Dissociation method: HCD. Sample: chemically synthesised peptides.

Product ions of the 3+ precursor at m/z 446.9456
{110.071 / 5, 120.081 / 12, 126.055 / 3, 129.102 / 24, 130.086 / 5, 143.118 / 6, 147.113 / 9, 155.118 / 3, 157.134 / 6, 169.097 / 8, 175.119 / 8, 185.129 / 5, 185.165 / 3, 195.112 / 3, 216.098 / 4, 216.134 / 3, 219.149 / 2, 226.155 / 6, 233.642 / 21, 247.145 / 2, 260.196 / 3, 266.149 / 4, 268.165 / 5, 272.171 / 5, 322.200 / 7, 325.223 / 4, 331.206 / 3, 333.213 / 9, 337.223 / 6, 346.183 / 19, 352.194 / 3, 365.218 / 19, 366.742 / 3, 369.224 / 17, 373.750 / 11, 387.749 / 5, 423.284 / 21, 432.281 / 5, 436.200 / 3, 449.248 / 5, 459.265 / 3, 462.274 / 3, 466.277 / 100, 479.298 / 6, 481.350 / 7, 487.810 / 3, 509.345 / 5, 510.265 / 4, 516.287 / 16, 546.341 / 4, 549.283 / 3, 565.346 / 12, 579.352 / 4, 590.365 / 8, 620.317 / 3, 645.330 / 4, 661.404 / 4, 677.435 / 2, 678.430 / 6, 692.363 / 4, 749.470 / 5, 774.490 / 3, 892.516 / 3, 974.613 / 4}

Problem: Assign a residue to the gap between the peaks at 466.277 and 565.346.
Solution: Gap: 99.069 | Match: valine (V) | Residue mass: 99.068

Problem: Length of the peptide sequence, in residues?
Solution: The peptide has 13 residues.

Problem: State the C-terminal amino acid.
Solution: R, arginine.

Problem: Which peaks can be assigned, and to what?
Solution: y4 at 466.277, y4 2+ at 233.642, b4 at 365.218, y3 at 369.224, y5 at 565.346, b6 at 590.365, int PA at 169.097, y1 at 175.119, b7-H2O 2+ at 322.200, y6 at 678.430, int PK at 226.155, y9-NH3 2+ at 479.298, a4 at 337.223, int AL-CO at 157.134, int AL at 185.129, b8 2+ at 387.749, int PAV at 268.165, int PKALV at 509.345, y4-NH3 at 449.248, y7 at 749.470, y2 at 272.171, y9 at 974.613, int VPK at 325.223, b3 at 266.149, b7 at 661.404, b2 at 195.112, b7 2+ at 331.206, y9 2+ at 487.810, y3-NH3 at 352.194, b8 at 774.490, b5 at 462.274

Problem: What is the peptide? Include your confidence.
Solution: PPAVPKALVPPPR (prob. 0.99)
Looks chimeric with: KFC[+57.0215]LAAEGLGNR (3+, m/z 445.90): y3 at 346.183, b3 at 436.200, y4 at 459.265, y5 at 516.287, b4 at 549.283, b5 at 620.317, y6 at 645.330